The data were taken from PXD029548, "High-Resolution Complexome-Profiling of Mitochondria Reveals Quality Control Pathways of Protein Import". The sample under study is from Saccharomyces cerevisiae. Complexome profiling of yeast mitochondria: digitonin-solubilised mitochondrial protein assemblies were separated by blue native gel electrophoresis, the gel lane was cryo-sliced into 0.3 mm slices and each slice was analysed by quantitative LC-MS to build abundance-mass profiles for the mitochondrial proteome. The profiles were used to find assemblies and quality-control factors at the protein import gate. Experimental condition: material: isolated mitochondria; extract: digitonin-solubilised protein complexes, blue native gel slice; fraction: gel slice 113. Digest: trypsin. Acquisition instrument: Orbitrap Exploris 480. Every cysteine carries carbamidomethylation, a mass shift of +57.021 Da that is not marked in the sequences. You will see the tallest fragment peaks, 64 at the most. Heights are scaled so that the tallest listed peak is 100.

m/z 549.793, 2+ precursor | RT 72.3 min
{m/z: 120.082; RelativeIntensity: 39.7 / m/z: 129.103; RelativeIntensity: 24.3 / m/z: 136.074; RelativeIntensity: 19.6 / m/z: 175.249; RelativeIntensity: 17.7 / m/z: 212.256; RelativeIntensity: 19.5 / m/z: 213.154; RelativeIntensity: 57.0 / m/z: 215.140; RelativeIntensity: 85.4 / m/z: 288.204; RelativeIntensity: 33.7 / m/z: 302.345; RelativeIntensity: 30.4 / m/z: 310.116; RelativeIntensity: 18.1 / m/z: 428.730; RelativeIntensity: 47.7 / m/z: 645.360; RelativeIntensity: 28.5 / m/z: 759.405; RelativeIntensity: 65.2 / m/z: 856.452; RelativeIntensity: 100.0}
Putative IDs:
1) EIPNS[Formyl]LEIR (fairly high)
Calculated monoisotopic mass: 1097.5717 Da
Matched intensity: 61%
Bonds covered: 4 of 8
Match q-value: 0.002
Neutral mass: 1097.571 Da
Residues whose order the peaks leave open: E1-I2, S5-E7, I8-R9
Ion assignments: 856.452 is y7; 215.140 is a2; 759.405 is y6; 428.730 is y7^2+; 288.204 is y2; 645.360 is y5